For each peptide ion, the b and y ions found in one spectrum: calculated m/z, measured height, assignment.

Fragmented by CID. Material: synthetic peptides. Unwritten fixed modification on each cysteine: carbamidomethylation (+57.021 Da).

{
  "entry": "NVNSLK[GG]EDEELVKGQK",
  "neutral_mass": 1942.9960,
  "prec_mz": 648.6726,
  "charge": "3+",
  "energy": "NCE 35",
  "masses": [214.1186, 332.1928, 460.2878, 465.7664, 523.2798, 559.3562, 572.2675, 587.8011, 636.7888, 672.4403, 708.8701, 765.4121, 801.4828, 808.9282, 865.9496, 899.4581, 915.4838, 930.5255],
  "heights": [3, 2, 1, 3, 2, 2, 3, 3, 8, 1, 6, 6, 2, 18, 100, 1, 2, 1],
  "ion": ["b2", "y3", "y4", "y8++", "y9++", "y5", "b9++", "y10++", "b10++", "y6", "y11++", "y12++", "y7", "y13++", "y14++", "b7", "y15++", "y8"]
}

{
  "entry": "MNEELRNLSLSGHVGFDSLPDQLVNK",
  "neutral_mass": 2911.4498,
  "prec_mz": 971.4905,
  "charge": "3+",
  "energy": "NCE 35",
  "masses": [360.2242, 375.1333, 407.2269, 444.2056, 473.3082, 500.7477, 504.1759, 544.2637, 564.7984, 600.8057, 601.3668, 617.2599, 638.3326, 644.3217, 666.8433, 672.8325, 716.3937, 741.3619, 773.3610, 784.9070, 790.8961, 813.4465, 819.4069, 856.9338, 887.4040, 892.9410, 913.4758, 926.5306, 950.4545, 956.9918, 993.9705, 1000.4880, 1013.5626, 1050.5126, 1070.5553, 1087.5200, 1099.0389, 1128.5895, 1148.6058, 1156.5524, 1200.6041, 1205.1478, 1220.5817, 1269.6692, 1275.6580, 1277.1238, 1287.6361, 1326.6580, 1332.6794, 1334.1904, 1344.6576, 1383.6794, 1431.7478, 1481.7166, 1580.7849, 1625.8282, 1712.8602, 1899.9017],
  "heights": [6, 2, 1, 1, 5, 1, 2, 2, 1, 2, 22, 2, 2, 2, 3, 4, 6, 100, 7, 16, 78, 79, 31, 16, 7, 29, 8, 13, 94, 9, 17, 15, 40, 68, 5, 9, 5, 25, 8, 62, 24, 3, 38, 8, 16, 28, 13, 48, 86, 21, 29, 22, 26, 9, 4, 2, 1, 1],
  "ion": ["y3", "b3", "y7++", "b7++", "y4", "b8++", "b4", "b9++", "y10++", "b10++", "y5", "b5", "y11++", "b11++", "y12++", "b12++", "y6", "b13++", "b6", "y14++", "b14++", "y7", "b15++", "y16++", "b7", "b16++", "y17++", "y8", "b17++", "y18++", "b18++", "b8", "y9", "b19++", "y20++", "b9", "b20++", "y10", "y21++", "b21++", "b10", "y22++", "b22++", "y23++", "y11", "b23++", "b11", "b24++", "y12", "y24++", "b12", "b25++", "y13", "b13", "b14", "y15", "y16", "b17"]
}

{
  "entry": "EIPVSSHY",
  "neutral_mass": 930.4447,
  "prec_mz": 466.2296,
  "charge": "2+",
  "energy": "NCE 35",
  "masses": [182.0812, 243.1339, 296.6399, 319.1401, 345.1663, 375.6927, 406.1721, 439.2551, 493.2041, 592.2725, 689.3253, 750.3781],
  "heights": [5, 11, 1, 1, 100, 2, 4, 2, 14, 2, 37, 2],
  "ion": ["y1", "b2", "y5++", "y2", "y6++", "b7++", "y3", "b4", "y4", "y5", "y6", "b7"]
}

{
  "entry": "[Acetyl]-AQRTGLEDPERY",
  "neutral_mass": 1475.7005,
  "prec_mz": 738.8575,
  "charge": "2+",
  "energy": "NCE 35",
  "masses": [338.1823, 564.2776, 648.3206, 679.3046, 798.4105, 808.3472, 913.4374, 978.4527, 1079.5004, 1139.5327],
  "heights": [5, 90, 4, 3, 7, 1, 100, 1, 2, 3],
  "ion": ["y2", "y4", "b11++", "y5", "b7", "y6", "b8", "y8", "y9", "b10"]
}

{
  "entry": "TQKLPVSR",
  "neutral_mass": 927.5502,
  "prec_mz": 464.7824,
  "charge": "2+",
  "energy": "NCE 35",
  "masses": [175.1190, 230.1135, 262.1510, 350.2292, 358.2085, 361.2194, 377.7265, 414.2585, 458.2722, 471.2926, 571.3562, 699.4512, 754.4457],
  "heights": [5, 38, 2, 14, 15, 2, 2, 5, 100, 26, 64, 73, 2],
  "ion": ["y1", "b2", "y2", "y6++", "b3", "y3", "b7++", "y7++", "y4", "b4", "y5", "y6", "b7"]
}

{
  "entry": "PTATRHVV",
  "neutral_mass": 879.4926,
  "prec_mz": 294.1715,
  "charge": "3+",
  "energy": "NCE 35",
  "masses": [118.0863, 199.1077, 217.1547, 270.1448, 306.1848, 332.6799, 341.7034, 382.2141, 392.2272, 527.2936, 664.3525],
  "heights": [13, 4, 29, 1, 1, 100, 25, 79, 64, 1, 2],
  "ion": ["y1", "b2", "y2", "b3", "y5++", "b6++", "y6++", "b7++", "y7++", "b5", "b6"]
}

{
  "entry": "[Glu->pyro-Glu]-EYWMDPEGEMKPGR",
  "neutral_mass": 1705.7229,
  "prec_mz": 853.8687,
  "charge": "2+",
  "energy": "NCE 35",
  "masses": [329.1932, 387.7000, 452.2213, 457.2881, 461.1819, 500.7477, 558.2611, 588.3286, 592.2224, 623.7814, 689.7758, 707.2494, 716.8210, 717.3712, 738.3021, 766.8129, 774.3927, 798.3527, 804.3021, 903.4353, 933.3447, 990.3662, 1000.4880, 1115.5150, 1119.4088, 1246.5554, 1250.4492],
  "heights": [24, 4, 2, 10, 26, 100, 6, 20, 4, 4, 2, 7, 4, 7, 1, 2, 34, 1, 2, 8, 2, 2, 88, 14, 4, 4, 1],
  "ion": ["y3", "y7++", "y8++", "y4", "b3", "y9++", "y10++", "y5", "b4", "y11++", "b11++", "b5", "y12++", "y6", "b12++", "b13++", "y7", "y13++", "b6", "y8", "b7", "b8", "y9", "y10", "b9", "y11", "b10"]
}

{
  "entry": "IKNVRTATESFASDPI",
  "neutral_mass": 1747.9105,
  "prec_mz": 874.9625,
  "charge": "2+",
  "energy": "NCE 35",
  "masses": [344.1816, 502.2508, 611.3987, 624.3408, 649.3192, 659.8593, 703.3754, 712.4464, 736.3512, 760.8888, 783.4835, 809.4152, 818.4205, 865.3938, 966.4415, 1013.5738, 1100.6058, 1247.6743, 1294.6273, 1318.7114, 1393.6958, 1405.7434, 1507.7388, 1520.7704],
  "heights": [2, 2, 2, 3, 2, 7, 5, 1, 3, 100, 5, 8, 5, 9, 1, 10, 3, 7, 2, 8, 1, 4, 2, 33],
  "ion": ["y3", "y5", "b5", "b11++", "y6", "b12++", "b13++", "b6", "y7", "b14++", "b7", "b15++", "y15++", "y8", "y9", "b9", "b10", "b11", "y12", "b12", "y13", "b13", "y14", "b14"]
}

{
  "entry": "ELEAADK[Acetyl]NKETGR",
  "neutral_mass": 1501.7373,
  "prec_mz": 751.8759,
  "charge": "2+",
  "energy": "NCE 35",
  "masses": [232.1404, 243.1339, 333.1881, 352.6879, 372.1765, 437.7407, 443.2137, 462.2307, 495.2542, 514.2507, 521.2642, 530.7727, 566.2913, 585.7855, 590.3256, 629.2777, 630.8126, 636.3093, 664.8201, 687.3546, 704.3686, 799.3832, 874.4741, 913.4261, 989.5010, 1041.5211, 1060.5382, 1131.5753, 1170.5637, 1260.6179, 1271.6113, 1328.6328, 1373.7019],
  "heights": [5, 7, 40, 1, 8, 30, 6, 47, 16, 5, 1, 23, 100, 3, 29, 14, 52, 2, 3, 56, 51, 8, 97, 4, 91, 6, 71, 37, 23, 14, 6, 5, 2],
  "ion": ["y2", "b2", "y3", "y6++", "b3", "y7++", "b4", "y4", "y8++", "b5", "b9++", "y9++", "y10++", "b10++", "y5", "b6", "y11++", "b11++", "b12++", "y12++", "y6", "b7", "y7", "b8", "y8", "b9", "y9", "y10", "b10", "y11", "b11", "b12", "y12"]
}

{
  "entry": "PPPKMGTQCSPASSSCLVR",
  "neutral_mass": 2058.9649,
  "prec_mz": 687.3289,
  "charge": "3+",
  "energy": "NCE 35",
  "masses": [274.1874, 361.1867, 387.2714, 419.2180, 420.2605, 440.2213, 488.7477, 499.2333, 532.2637, 542.7493, 547.3021, 551.3010, 591.2758, 608.3225, 612.2790, 626.7943, 634.3341, 670.3103, 709.3702, 713.8263, 721.3661, 755.3428, 757.3423, 808.3982, 820.8631, 837.4287, 879.4353, 884.9106, 893.8997, 933.4370, 943.4339, 976.4880, 981.9633, 997.4594, 1063.5200, 1084.4915, 1223.5507],
  "heights": [2, 3, 5, 3, 5, 4, 70, 3, 9, 15, 8, 2, 2, 3, 11, 15, 17, 22, 3, 3, 24, 1, 3, 48, 2, 8, 20, 4, 2, 87, 2, 100, 39, 4, 16, 26, 4],
  "ion": ["y2", "y6++", "y3", "b8++", "b4", "y8++", "y9++", "b9++", "y10++", "b10++", "y4", "b5", "b11++", "b6", "y11++", "b12++", "y5", "b13++", "b7", "b14++", "y6", "y14++", "b15++", "y7", "y15++", "b8", "y8", "y16++", "b17++", "y17++", "b18++", "y9", "y18++", "b9", "y10", "b10", "y11"]
}

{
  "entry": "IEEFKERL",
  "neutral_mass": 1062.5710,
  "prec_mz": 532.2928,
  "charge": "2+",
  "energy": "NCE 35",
  "masses": [243.1339, 273.1739, 288.2030, 346.7081, 372.1765, 388.6949, 411.2294, 417.2456, 466.7455, 475.7507, 519.2449, 545.3406, 647.3399, 692.4090, 776.3825, 821.4516, 932.4836, 950.4942],
  "heights": [14, 1, 22, 52, 12, 3, 40, 56, 100, 55, 6, 48, 3, 75, 5, 58, 7, 1],
  "ion": ["b2", "y4++", "y2", "y5++", "b3", "b6++", "y6++", "y3", "b7++", "y7++", "b4", "y4", "b5", "y5", "b6", "y6", "b7", "y7"]
}

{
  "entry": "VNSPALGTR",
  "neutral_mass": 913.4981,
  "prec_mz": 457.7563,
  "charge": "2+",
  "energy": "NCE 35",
  "masses": [175.1190, 214.1186, 276.1666, 301.1506, 307.6847, 333.1881, 351.2007, 398.2034, 408.2221, 446.2722, 469.2405, 517.3093, 582.3246, 614.3621, 639.3461, 701.3940, 740.3937, 815.4370],
  "heights": [3, 47, 3, 34, 8, 25, 21, 2, 4, 11, 2, 7, 8, 86, 1, 100, 1, 6],
  "ion": ["y1", "b2", "y2", "b3", "y6++", "y3", "y7++", "b4", "y8++", "y4", "b5", "y5", "b6", "y6", "b7", "y7", "b8", "y8"]
}